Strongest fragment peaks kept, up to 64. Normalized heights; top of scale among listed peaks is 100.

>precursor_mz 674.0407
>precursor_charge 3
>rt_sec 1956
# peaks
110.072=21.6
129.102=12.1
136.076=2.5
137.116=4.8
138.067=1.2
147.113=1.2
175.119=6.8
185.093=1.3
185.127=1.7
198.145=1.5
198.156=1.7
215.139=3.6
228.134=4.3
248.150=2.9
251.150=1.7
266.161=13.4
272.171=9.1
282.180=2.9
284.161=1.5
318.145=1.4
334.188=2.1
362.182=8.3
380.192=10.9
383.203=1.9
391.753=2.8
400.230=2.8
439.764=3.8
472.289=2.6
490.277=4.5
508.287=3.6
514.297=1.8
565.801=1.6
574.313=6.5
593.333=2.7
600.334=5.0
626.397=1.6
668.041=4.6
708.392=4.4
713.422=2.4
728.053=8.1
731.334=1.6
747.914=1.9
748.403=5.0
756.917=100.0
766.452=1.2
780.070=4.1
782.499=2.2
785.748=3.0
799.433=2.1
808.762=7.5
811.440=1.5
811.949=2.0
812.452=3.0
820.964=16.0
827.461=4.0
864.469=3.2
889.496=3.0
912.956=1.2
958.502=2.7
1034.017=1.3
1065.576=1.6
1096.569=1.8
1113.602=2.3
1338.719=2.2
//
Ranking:
  EIHKPGYLANDRLLPQR: secure
PTMs: none
Calculated monoisotopic mass: 2019.1014 Da
Error: -0.6 ppm
Measured neutral mass: 2019.100 Da
Residues the ladder does not order: E1-I2, G6-D11, P15-Q16
Marked peaks:
- 110.07: immonium H
- 136.08: immonium Y
- 175.12: y1
- 185.13: internal-LA
- 215.14: a2
- 251.15: internal-IH
- 266.16: internal-HK
- 318.15: internal-PGY
- 362.18: b3-H2O
- 380.19: b3
- 383.20: y3-NH3
- 391.75: y6 2+
- 400.23: y3
- 490.28: b4-H2O
- 508.29: b4
- 593.33: y15 3+
- 626.40: y5
- 668.04: precursor-H2O 3+
- 708.39: y12 2+
- 747.91: y13-H2O 2+
- 748.40: y13-NH3 2+
- 756.92: y13 2+
- 782.50: y6
- 812.45: y14-NH3 2+
- 820.96: y14 2+
- 889.50: y15 2+
- 1065.58: y9-NH3

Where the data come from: The sample was prepared from Homo sapiens. The sample: strain: HEK293; material: cells; extract: total proteome; method: SILAC labelling; fraction: 03. The peptides come from proteins digested with trypsin. Acquired with HCD fragmentation.